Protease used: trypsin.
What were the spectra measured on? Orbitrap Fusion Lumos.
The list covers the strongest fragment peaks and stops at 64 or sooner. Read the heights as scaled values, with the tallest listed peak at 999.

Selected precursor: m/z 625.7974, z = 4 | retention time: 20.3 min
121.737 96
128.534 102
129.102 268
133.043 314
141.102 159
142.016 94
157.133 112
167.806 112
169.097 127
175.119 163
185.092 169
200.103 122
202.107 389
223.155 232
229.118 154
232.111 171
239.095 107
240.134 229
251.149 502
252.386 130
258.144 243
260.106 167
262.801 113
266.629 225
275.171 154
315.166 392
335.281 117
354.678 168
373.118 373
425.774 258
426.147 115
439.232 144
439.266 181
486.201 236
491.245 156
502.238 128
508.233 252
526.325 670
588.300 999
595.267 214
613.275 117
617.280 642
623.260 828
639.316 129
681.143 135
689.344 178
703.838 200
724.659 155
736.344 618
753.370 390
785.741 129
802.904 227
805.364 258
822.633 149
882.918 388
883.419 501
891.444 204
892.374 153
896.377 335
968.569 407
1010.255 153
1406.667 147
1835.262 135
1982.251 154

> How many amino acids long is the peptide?
Residues: 21.

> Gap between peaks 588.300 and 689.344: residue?
Gap: 101.044 | Match: threonine (T) | Residue mass: 101.048

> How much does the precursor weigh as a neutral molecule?
First m/z − 1.00728, then × 4: 2499.160 Da.

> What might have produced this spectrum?
HLPC(+57.02)DIC(+57.02)VVEEKETTTPSEQK (99%)

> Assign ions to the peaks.
y5 = 588.300, b5 = 623.260, b6 = 736.344, b2 = 251.149, y15++ isotope = 883.419, y13++ = 753.370, y15++ = 882.918, int(PC(+57.02)D) = 373.118, b7 = 896.377, immonium C(cam) = 133.043, y1-H2O = 129.102, b13++ = 805.364, b4 = 508.233, y2-NH3 = 258.144, int(LPC(+57.02)D) = 486.201, a2 = 223.155, y14++ = 802.904, a5 = 595.267, y8 = 891.444, y12++ = 703.838, y6 = 689.344, int(C(+57.02)V-CO) = 232.111, int(PS) = 185.092, int(C(+57.02)V) = 260.106, y4 = 491.245, y2 = 275.171, int(DI) = 229.118, y12 = 1406.667, y11++ = 639.316, y9-NH3++ = 502.238

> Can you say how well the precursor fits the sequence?
Calculated m/z: 625.7978; error: -0.7 ppm.

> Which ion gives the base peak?
mz=588.300; ion=y5; description=the last 5 residues (PSEQK), charge 1+

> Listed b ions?
b2, b4, b5, b6, b7 and b13.

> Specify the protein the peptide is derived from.
Glycerol uptake facilitator protein (glpF, P0AER2), residues 258 to 278.